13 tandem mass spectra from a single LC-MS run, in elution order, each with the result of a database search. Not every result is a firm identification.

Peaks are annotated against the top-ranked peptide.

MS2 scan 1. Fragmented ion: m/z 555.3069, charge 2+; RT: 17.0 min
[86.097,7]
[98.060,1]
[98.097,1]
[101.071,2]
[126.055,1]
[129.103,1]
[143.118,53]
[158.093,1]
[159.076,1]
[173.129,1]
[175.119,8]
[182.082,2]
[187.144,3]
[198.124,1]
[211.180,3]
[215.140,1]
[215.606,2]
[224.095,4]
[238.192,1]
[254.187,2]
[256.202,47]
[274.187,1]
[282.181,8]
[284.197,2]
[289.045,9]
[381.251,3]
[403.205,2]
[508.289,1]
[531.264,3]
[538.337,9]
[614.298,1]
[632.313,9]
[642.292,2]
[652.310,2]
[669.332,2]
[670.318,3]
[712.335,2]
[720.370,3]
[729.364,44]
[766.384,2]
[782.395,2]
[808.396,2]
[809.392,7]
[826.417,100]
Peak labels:
y1 175.119
y3 403.205
y4 531.264
y5 632.313
y6 729.364
y7 826.417
b2 284.197
b3 381.251
y1-NH3 158.093
y5-H2O 614.298
y6-NH3 712.335
y7-NH3 809.392
a1 143.118
a2 256.202
internal PPTQNN 652.310
imm(L/I) 86.097
imm(Q) 101.071
Assignment: (cam)-LLPPTQNNR, more likely than not, 70%

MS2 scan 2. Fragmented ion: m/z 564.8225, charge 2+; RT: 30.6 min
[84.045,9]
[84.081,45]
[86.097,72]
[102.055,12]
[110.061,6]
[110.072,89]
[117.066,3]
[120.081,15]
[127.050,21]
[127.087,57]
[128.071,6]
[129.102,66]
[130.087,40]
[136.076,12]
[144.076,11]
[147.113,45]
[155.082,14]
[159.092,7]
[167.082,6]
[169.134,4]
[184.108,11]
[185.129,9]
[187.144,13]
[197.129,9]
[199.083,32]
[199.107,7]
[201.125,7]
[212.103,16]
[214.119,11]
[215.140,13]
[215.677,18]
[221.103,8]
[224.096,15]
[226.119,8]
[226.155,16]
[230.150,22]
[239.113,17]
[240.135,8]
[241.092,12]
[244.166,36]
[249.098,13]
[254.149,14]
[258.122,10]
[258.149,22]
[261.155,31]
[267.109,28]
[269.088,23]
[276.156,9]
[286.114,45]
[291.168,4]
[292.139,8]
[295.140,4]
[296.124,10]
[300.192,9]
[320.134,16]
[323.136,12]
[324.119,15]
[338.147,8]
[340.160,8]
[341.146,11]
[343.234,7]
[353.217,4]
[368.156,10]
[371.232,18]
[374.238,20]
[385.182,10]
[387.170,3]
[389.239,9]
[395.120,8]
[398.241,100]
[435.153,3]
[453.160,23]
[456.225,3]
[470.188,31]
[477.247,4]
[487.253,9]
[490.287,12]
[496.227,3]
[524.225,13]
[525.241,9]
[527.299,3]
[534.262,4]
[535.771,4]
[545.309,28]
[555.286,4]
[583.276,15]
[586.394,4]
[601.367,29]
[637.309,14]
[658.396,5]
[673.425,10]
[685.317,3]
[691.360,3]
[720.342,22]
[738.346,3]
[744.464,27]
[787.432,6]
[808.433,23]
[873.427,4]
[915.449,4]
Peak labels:
y1 147.113
y2 261.155
y3 374.238
y5 586.394
y6 673.425
y7 744.464
b2 286.114
b3 385.182
b4 456.225
y1-H2O 129.102
y1-NH3 130.087
b2-NH3 269.088
b3-NH3 368.156
b5-H2O 525.241
a1 144.076
a2 258.122
internal SLV 300.192
imm(K-NH3) 84.081
imm(L/I) 86.097
Assignment: (cam)-NNVASLVINK, more likely than not, 65%

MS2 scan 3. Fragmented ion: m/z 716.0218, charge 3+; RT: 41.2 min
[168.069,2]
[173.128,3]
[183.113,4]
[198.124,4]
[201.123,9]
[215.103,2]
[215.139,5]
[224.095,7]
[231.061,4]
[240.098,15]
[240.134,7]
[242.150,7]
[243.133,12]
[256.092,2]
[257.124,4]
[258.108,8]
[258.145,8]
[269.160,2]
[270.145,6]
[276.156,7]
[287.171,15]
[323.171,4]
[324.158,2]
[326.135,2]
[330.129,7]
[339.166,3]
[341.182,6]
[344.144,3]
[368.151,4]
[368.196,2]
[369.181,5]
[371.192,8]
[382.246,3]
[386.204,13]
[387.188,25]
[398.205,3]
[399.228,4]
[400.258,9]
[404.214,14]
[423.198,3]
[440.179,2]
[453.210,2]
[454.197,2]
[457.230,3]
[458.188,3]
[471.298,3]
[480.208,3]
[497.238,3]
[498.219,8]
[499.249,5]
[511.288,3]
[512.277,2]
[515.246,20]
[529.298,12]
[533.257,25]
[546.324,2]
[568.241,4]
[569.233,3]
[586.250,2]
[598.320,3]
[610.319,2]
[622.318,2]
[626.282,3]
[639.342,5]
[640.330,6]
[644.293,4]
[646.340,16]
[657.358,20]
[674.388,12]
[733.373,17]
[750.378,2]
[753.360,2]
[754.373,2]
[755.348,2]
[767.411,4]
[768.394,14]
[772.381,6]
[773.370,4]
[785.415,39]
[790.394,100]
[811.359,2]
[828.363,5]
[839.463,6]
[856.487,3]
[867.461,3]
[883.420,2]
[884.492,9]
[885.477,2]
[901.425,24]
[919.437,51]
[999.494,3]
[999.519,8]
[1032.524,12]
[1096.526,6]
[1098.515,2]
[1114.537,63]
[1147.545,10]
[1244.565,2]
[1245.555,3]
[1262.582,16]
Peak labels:
y2 276.156
y3 404.214
y4 533.257
y5 646.340
y6 733.373
y7 790.394
y8 919.437
y9 1032.524
y10 1147.545
y11 1262.582
b2 287.171
b3 400.258
b4 529.298
b5 657.358
b6 785.415
b7 884.492
b8 999.519
b9 1114.537
y2-H2O 258.145
y3-H2O 386.204
y3-NH3 387.188
y4-H2O 515.246
y7-H2O 772.381
y7-NH3 773.370
y8-H2O 901.425
y11-H2O 1244.565
y11-NH3 1245.555
b2-H2O 269.160
b2-NH3 270.145
b3-H2O 382.246
b4-H2O 511.288
b4-NH3 512.277
b5-H2O 639.342
b5-NH3 640.330
b6-H2O 767.411
b6-NH3 768.394
b7-NH3 867.461
b9-H2O 1096.526
a7 856.487
internal SL-CO 173.128
internal SL-H2O 183.113
internal SL 201.123
internal VD 215.103
internal LE-CO 215.139
internal DD 231.061
internal EQ-H2O 240.098
internal LE 243.133
internal QQ 257.124
internal EQ 258.108
internal VDD 330.129
internal DDL 344.144
internal LEQ 371.192
internal QVDD 458.188
internal LEQQ 499.249
Assignment: (cam)-TKLEQQVDDLEGSLEQEK, more likely than not, 75%

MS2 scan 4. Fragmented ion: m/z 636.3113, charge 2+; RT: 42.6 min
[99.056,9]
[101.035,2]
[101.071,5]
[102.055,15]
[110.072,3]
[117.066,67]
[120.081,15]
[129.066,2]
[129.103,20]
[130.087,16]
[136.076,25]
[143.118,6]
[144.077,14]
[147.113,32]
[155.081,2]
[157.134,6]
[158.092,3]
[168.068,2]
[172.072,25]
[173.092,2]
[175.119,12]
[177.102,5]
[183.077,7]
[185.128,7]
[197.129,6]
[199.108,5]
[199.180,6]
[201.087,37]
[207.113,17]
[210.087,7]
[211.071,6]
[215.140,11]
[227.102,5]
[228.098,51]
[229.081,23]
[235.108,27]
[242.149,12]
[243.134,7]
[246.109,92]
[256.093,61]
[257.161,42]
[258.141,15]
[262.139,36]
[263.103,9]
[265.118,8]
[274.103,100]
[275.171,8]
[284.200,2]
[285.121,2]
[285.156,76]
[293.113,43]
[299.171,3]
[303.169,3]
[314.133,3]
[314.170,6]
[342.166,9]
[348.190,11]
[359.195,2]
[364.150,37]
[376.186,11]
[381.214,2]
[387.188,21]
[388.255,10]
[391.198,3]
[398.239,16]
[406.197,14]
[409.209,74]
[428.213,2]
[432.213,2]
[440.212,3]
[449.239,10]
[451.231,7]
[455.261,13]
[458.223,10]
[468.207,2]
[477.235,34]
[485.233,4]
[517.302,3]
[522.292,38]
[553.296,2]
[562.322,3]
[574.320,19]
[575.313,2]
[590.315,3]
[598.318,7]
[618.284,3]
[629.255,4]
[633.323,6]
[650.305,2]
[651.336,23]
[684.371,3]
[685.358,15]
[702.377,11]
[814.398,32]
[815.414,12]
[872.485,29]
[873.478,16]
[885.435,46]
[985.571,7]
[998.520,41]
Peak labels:
y1 147.113
y2 262.139
y3 409.209
y4 522.292
y5 651.336
y6 814.398
y7 885.435
y8 998.520
b2 274.103
b3 387.188
b4 458.223
y1-H2O 129.103
y1-NH3 130.087
y3-H2O 391.198
y5-H2O 633.323
b2-H2O 256.093
b4-H2O 440.212
a1 117.066
a2 246.109
a3 359.195
internal LA-CO 157.134
internal LA 185.128
internal AY-CO 207.113
internal EL-CO 215.140
internal AY 235.108
internal EL 243.134
internal FD 263.103
internal YE-CO 265.118
internal YE 293.113
internal ELA 314.170
internal LAY 348.190
internal AYE 364.150
internal IFD 376.186
internal YEI 406.197
internal ELAY 477.235
imm(E) 102.055
imm(F) 120.081
imm(Y) 136.076
Assignment: (cam)-SELAYEIFDK, more likely than not, 70%

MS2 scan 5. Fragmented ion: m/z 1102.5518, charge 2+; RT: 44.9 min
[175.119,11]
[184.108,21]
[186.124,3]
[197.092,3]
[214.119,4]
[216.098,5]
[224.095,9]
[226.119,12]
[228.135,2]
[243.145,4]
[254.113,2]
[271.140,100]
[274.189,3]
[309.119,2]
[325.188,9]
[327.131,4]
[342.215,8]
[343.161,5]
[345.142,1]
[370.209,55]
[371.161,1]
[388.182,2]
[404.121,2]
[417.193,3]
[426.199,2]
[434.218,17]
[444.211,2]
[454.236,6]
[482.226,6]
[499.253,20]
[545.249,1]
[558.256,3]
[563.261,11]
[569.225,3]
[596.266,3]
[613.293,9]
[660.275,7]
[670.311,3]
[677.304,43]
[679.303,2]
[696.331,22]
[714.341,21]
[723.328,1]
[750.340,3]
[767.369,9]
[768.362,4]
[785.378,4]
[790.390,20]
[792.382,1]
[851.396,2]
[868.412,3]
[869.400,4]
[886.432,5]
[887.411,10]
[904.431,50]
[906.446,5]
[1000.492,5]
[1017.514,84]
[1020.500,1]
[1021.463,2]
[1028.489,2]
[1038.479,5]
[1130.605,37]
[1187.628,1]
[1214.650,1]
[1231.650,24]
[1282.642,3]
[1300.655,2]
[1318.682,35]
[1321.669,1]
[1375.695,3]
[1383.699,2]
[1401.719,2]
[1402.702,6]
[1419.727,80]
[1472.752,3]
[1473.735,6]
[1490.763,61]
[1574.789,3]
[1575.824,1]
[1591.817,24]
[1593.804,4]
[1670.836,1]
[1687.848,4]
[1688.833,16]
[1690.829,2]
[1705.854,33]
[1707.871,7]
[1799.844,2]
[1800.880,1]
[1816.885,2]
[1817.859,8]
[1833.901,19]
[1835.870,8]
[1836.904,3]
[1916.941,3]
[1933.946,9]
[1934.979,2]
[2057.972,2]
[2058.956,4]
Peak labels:
y1 175.119
y2 274.189
y3 434.218
y4 563.261
y5 677.304
y6 790.390
y7 904.431
y8 1017.514
y9 1130.605
y10 1231.650
y11 1318.682
y12 1419.727
y13 1490.763
y14 1591.817
y15 1705.854
b2 271.140
b3 370.209
b4 499.253
b5 613.293
b6 714.341
b7 785.378
b8 886.432
y3-NH3 417.193
y4-H2O 545.249
y5-NH3 660.275
y7-NH3 887.411
y8-NH3 1000.492
y12-H2O 1401.719
y12-NH3 1402.702
y13-H2O 1472.752
y13-NH3 1473.735
y14-NH3 1574.789
y15-H2O 1687.848
y15-NH3 1688.833
y16-H2O 1816.885
y16-NH3 1817.859
y17-NH3 1916.941
b2-NH3 254.113
b4-NH3 482.226
b5-NH3 596.266
b6-H2O 696.331
b7-H2O 767.369
b8-H2O 868.412
b8-NH3 869.400
a2 243.145
a3 342.215
internal NV-CO 186.124
internal NV 214.119
internal NT 216.098
internal LN 228.135
internal ENT-H2O 327.131
internal NVE 343.161
internal ENT 345.142
internal NTAT 388.182
internal NEC(cam) 404.121
internal VENT 444.211
Assignment: (cam)-VNVENTATSTILNINEC(cam)VR, about even, 60%

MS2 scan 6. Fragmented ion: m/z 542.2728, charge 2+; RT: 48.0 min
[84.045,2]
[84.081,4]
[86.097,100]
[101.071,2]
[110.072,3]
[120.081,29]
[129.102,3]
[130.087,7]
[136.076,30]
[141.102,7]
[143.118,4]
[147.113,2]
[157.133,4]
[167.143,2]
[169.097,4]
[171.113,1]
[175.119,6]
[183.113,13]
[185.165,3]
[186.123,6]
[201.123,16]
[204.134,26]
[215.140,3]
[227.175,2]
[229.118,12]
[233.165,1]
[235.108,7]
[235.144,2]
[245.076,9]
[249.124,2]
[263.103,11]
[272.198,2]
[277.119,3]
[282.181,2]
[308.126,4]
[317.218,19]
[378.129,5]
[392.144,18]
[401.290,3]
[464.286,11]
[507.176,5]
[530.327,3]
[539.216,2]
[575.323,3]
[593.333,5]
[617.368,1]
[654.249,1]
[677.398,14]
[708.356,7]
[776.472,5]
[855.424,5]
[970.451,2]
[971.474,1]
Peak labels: nothing assigned
Assignment: unidentified

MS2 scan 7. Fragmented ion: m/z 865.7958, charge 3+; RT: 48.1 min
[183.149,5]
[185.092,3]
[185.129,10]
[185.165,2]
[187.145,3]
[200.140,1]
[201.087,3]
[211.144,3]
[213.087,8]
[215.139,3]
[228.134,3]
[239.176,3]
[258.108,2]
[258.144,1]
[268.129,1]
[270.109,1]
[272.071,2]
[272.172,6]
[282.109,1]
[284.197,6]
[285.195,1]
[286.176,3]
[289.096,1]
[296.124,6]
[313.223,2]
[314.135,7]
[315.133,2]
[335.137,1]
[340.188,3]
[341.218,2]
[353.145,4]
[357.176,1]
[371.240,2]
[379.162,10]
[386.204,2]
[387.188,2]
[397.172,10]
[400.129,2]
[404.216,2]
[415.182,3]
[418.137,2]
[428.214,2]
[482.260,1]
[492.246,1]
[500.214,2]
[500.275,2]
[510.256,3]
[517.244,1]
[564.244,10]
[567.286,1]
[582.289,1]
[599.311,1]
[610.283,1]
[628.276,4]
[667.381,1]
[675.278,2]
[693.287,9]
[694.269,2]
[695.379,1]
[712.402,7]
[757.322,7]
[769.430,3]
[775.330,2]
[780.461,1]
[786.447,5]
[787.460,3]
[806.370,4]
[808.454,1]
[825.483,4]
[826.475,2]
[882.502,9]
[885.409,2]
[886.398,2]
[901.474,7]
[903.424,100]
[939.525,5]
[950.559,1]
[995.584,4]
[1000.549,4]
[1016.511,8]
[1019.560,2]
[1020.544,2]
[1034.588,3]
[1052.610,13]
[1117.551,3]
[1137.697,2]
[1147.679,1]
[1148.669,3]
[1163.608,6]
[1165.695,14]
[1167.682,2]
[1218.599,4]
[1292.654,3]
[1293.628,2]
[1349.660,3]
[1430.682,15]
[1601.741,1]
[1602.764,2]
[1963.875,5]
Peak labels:
y3 404.216
y4 564.244
y5 693.287
y6 806.370
y7 903.424
y8 1016.511
y9 1117.551
y10 1218.599
y12 1430.682
b2 285.195
b5 599.311
b6 712.402
b7 825.483
b8 882.502
b9 995.584
b10 1052.610
b11 1165.695
y2-H2O 258.144
y3-H2O 386.204
y3-NH3 387.188
y5-H2O 675.278
y7-H2O 885.409
y7-NH3 886.398
b5-NH3 582.289
b6-NH3 695.379
b7-NH3 808.454
b10-H2O 1034.588
b11-H2O 1147.679
b11-NH3 1148.669
a11 1137.697
internal LP-CO 183.149
internal PD-CO 185.092
internal TI-CO 187.145
internal KA 200.140
internal AE 201.087
internal LP 211.144
internal PD 213.087
internal TI 215.139
internal NI 228.134
internal QE 258.108
internal IIG 284.197
internal C(cam)Q 289.096
internal PDT-H2O 296.124
internal PDT 314.135
internal PIE 340.188
internal NII 341.218
internal ENI 357.176
internal EC(cam)Q-H2O 400.129
internal PDTT 415.182
internal EC(cam)Q 418.137
internal AENI 428.214
internal PIEC(cam) 500.214
internal PIEC(cam)Q 628.276
internal PIEC(cam)QE 757.322
Assignment: (cam)-VKAENIIGLGLPDTTIPIEC(cam)QEK, more likely than not, 65%

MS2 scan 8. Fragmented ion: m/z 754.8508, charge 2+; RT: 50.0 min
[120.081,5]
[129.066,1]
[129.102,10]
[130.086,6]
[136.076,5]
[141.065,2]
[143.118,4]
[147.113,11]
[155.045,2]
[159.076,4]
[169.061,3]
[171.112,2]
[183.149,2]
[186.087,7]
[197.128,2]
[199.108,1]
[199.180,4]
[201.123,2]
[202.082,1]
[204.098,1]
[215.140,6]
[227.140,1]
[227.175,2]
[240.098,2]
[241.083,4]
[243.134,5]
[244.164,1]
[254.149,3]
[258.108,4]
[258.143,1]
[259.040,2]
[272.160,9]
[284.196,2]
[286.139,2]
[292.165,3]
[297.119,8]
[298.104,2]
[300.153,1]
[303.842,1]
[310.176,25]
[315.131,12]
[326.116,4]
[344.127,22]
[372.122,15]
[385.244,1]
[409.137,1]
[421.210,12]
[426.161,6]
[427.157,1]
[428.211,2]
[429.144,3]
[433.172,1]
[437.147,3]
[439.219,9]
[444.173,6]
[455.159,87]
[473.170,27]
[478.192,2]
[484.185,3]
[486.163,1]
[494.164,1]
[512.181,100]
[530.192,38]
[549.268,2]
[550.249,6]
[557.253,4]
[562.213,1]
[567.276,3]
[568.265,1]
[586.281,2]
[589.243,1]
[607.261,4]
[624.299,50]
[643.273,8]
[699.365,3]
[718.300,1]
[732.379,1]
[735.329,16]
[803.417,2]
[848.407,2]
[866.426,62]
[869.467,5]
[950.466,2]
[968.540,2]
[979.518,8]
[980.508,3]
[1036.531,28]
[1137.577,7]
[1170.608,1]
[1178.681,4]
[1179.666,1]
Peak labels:
y1 147.113
y2 310.176
y3 439.219
y4 567.276
y5 624.299
y7 866.426
y8 979.518
y9 1036.531
y10 1137.577
b2 259.040
b3 372.122
b4 473.170
b5 530.192
b6 643.273
y1-H2O 129.102
y1-NH3 130.086
y2-H2O 292.165
y3-H2O 421.210
y4-H2O 549.268
y4-NH3 550.249
y6-H2O 735.329
y7-H2O 848.407
b4-H2O 455.159
b5-H2O 512.181
a3 344.127
internal TG-H2O 141.065
internal GL-CO 143.118
internal TG 159.076
internal GL 171.112
internal GQ 186.087
internal IT-H2O 197.128
internal LI-CO 199.180
internal IT 215.140
internal LI 227.175
internal QE-H2O 240.098
internal IE 243.134
internal ITG-H2O 254.149
internal QE 258.108
internal ITG 272.160
internal GLI 284.196
internal EGQ-H2O 297.119
internal IEG 300.153
internal EGQ 315.131
internal ITGL 385.244
internal IEGQ 428.211
internal EGQE 444.173
internal GQEY 478.192
imm(Y) 136.076
Assignment: C(pyrocam)DITGLIEGQEYK, more likely than not, 75%

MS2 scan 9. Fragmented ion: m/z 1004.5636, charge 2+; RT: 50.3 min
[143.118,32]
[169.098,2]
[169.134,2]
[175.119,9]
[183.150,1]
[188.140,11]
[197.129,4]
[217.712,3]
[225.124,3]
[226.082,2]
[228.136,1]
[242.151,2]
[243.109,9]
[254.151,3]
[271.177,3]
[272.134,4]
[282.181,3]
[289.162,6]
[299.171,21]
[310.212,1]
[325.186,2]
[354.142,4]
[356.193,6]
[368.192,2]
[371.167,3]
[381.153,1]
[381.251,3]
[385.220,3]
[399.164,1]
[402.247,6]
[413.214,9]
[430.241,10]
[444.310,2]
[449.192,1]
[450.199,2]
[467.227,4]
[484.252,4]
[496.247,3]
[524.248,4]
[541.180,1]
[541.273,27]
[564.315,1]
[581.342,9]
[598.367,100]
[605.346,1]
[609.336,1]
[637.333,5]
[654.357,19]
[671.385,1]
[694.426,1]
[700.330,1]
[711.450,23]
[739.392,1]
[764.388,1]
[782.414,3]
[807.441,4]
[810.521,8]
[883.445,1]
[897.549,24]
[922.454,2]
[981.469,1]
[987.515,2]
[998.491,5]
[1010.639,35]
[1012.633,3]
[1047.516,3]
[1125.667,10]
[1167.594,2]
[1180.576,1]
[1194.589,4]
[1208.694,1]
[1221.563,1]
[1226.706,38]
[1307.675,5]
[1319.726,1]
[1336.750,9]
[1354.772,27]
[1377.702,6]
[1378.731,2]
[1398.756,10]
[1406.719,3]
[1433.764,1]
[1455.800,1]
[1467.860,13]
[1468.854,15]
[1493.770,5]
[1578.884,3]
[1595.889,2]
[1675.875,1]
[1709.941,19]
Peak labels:
y1 175.119
y2 289.162
y3 402.247
y5 598.367
y6 711.450
y7 810.521
y8 897.549
y9 1010.639
y10 1125.667
y11 1226.706
y12 1354.772
y13 1467.860
y14 1595.889
y15 1709.941
b2 299.171
b3 413.214
b4 541.273
b5 654.357
b6 782.414
b8 998.491
y2-NH3 272.134
y5-NH3 581.342
y6-NH3 694.426
y11-H2O 1208.694
y11-NH3++ 605.346
y12-H2O 1336.750
y14-NH3 1578.884
b4-NH3 524.248
b5-NH3 637.333
b8-NH3 981.469
a1 143.118
a2 271.177
a3 385.220
internal PV-CO 169.134
internal PV 197.129
internal IN 228.136
internal QL 242.151
internal QN 243.109
internal VIP 310.212
internal NQL 356.193
internal QNQ 371.167
internal QNQL 484.252
y13 M+1 1468.854
Assignment: (cam)-LQNQLQTDLSVIPVINR, more likely than not, 65%

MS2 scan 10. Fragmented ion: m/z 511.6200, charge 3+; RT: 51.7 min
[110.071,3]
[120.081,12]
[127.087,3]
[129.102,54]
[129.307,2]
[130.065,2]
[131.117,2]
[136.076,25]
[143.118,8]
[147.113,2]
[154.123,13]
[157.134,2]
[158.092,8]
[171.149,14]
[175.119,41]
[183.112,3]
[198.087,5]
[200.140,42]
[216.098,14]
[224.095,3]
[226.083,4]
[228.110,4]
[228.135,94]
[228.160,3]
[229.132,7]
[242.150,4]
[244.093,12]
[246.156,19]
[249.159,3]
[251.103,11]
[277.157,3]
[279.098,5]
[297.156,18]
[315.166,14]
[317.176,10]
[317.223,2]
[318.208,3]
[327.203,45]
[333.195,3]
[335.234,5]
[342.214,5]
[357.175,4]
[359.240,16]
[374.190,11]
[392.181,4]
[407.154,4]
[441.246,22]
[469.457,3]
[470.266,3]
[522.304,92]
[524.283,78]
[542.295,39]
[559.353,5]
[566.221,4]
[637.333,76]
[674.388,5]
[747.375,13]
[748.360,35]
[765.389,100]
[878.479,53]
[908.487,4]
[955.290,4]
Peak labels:
y1 175.119
y2 246.156
y3 359.240
y4 522.304
y5 637.333
y6 765.389
y7 878.479
b2 228.135
b3 327.203
b4 441.246
b5 542.295
y1-NH3 158.092
y2-NH3 229.132
y3-NH3 342.214
y6-H2O 747.375
y6-NH3 748.360
y6-H2O++ 374.190
b5-H2O 524.283
a1 129.102
a2 200.140
internal NT-H2O 198.087
internal NT 216.098
internal LQ 242.150
internal QD 244.093
internal YL-CO 249.159
internal DY-CO 251.103
internal YL 277.157
internal DY 279.098
internal VNT-H2O 297.156
internal VNT 315.166
internal LQD 357.175
internal DYL 392.181
internal QDY 407.154
imm(Y) 136.076
Assignment: (cam)-VAVNTLLQDYLAR, more likely than not, 75%

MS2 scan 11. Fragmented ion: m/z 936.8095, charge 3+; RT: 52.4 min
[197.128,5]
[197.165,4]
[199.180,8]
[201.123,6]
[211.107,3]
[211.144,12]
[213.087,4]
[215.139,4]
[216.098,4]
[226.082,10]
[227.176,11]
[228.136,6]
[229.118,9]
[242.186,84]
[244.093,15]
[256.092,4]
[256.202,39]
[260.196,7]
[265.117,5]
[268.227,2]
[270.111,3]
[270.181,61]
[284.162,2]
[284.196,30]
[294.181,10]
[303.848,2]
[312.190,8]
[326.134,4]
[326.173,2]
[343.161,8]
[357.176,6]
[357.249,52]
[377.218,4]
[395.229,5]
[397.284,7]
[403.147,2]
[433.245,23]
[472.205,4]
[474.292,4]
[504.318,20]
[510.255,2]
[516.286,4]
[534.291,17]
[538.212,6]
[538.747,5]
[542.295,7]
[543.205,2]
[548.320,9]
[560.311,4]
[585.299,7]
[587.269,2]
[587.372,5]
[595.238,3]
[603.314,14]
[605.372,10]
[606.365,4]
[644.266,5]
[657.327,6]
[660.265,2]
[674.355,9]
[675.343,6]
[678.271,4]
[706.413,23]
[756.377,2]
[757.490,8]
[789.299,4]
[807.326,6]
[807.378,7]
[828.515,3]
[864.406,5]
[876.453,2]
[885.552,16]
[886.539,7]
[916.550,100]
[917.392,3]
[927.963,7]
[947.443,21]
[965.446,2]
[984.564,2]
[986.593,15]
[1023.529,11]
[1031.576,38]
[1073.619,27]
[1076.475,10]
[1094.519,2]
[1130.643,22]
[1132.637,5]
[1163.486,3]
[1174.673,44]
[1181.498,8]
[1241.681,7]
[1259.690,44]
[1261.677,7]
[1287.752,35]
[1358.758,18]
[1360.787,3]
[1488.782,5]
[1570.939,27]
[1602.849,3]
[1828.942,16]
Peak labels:
y2 260.196
y3 357.249
y4 504.318
y6 706.413
y8 916.550
y9 1031.576
y9++ 516.286
y10 1130.643
y11 1259.690
y12 1358.758
b2 270.181
b3 433.245
b4 534.291
b8 864.406
y5-H2O++ 294.181
y11-H2O 1241.681
b5-H2O 603.314
b6-H2O 674.355
b9-H2O 947.443
a2 242.186
internal IT-H2O 197.128
internal EV-CO 201.123
internal EV-H2O 211.107
internal PI 211.144
internal DP 213.087
internal IT 215.139
internal NE-CO 216.098
internal NE-H2O 226.082
internal IN 228.136
internal EV 229.118
internal NE 244.093
internal YT 265.117
internal PIT 312.190
internal DPI 326.173
internal NEV 343.161
internal EIN 357.176
internal DGTE 403.147
internal NEVE 472.205
internal PITTF 560.311
Assignment: (cam)-IVYTSADGTEINEVEVDPITTFPLK, more likely than not, 75%

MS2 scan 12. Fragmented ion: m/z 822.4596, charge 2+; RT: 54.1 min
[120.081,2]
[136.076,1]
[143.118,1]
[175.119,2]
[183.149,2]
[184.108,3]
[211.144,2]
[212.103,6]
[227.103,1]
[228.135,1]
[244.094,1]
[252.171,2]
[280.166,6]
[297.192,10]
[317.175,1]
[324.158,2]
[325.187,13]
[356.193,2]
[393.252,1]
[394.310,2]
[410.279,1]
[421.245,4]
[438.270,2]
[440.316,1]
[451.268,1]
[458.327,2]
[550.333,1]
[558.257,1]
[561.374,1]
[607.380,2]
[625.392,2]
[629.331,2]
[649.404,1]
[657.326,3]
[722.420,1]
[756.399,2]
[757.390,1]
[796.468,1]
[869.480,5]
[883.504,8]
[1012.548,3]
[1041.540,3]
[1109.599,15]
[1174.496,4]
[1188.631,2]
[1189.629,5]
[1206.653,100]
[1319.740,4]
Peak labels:
y1 175.119
y3 451.268
y4 550.333
y5 649.404
y6 796.468
y7 883.504
y8 1012.548
y9 1109.599
y10 1206.653
y11 1319.740
b2 212.103
b3 325.187
b4 438.270
y10-NH3 1189.629
a2 184.108
a3 297.192
a4 410.279
internal PI-CO 183.149
internal PI 211.144
internal PE 227.103
internal PPE 324.158
internal PPESF 558.257
internal PPESFV 657.326
imm(F) 120.081
imm(Y) 136.076
Assignment: (cam)-GPILPPESFVVLYR, more likely than not, 70%

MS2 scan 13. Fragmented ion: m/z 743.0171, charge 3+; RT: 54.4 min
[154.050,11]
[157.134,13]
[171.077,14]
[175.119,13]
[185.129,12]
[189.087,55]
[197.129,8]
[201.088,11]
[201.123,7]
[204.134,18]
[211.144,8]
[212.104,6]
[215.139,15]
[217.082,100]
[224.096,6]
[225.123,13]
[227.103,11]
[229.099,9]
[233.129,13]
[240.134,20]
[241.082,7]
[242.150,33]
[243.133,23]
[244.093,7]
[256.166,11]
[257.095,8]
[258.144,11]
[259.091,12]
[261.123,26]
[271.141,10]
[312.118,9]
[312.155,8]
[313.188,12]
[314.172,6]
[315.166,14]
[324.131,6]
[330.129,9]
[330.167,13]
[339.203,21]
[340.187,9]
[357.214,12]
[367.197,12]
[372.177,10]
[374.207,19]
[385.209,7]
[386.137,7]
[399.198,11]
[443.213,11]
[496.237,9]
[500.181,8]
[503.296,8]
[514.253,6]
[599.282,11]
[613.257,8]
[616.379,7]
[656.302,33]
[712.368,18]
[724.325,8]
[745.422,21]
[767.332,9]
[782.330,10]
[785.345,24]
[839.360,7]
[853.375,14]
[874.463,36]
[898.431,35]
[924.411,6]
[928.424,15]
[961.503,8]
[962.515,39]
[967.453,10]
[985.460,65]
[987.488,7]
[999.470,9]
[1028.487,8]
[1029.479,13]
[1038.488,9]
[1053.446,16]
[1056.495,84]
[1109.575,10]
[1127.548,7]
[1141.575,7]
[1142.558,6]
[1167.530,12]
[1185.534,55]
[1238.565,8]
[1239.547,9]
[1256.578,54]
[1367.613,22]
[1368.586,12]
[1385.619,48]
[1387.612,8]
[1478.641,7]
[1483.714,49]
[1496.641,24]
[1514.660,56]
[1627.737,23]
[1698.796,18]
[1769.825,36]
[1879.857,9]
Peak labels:
y2 204.134
y5 656.302
y6 785.345
y7 898.431
y8 985.460
y9 1056.495
y10 1185.534
y11 1256.578
y12 1385.619
y13 1514.660
y14 1627.737
y15 1698.796
y16 1769.825
b2 217.082
b3 330.167
y3-H2O 315.166
y6-H2O 767.332
y8-H2O 967.453
y9-H2O 1038.488
y10-H2O 1167.530
y11-H2O 1238.565
y11-NH3 1239.547
y12-H2O 1367.613
y12-NH3 1368.586
y13-H2O 1496.641
y17-H2O 1879.857
b3-H2O 312.155
a2 189.087
internal AL-CO 157.134
internal AL 185.129
internal EA 201.088
internal SL 201.123
internal EL-CO 215.139
internal EL-H2O 225.123
internal EE-H2O 241.082
internal LQ 242.150
internal EL 243.133
internal AAL 256.166
internal EE 259.091
internal QAA 271.141
internal EEA-H2O 312.118
internal LQA 313.188
internal ALE 314.172
internal EH(cam) 324.131
internal EEA 330.129
internal LEE 372.177
internal AALE 385.209
internal ALEE 443.213
Assignment: SELQAALEEAEASLEH(cam)EEGK, more likely than not, 65%; alternatively SELQAALEEAEASLEHE(cam)EGK, less likely, 5%
The fragments leave the site open.

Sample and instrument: Species sampled: Mus musculus. The study asks whether intra-articular senolytic treatment (UBX0101, a p53/MDM2 interaction inhibitor) changes oxidative post-translational modifications (advanced glycation and lipoxidation end products) and protein abundance in knee joint cartilage of young and aged mice with surgically induced osteoarthritis. Young (10 week) and aged (19 month) male mice received anterior cruciate ligament transection and then vehicle or UBX0101 injections, and cartilage proteins were analysed by label-free proteomics. Sample conditions: strain: C57BL/6; material: knee joint cartilage; health: osteoarthritis (anterior cruciate ligament transection). Protease used: trypsin. The instrument used was Q Exactive HF.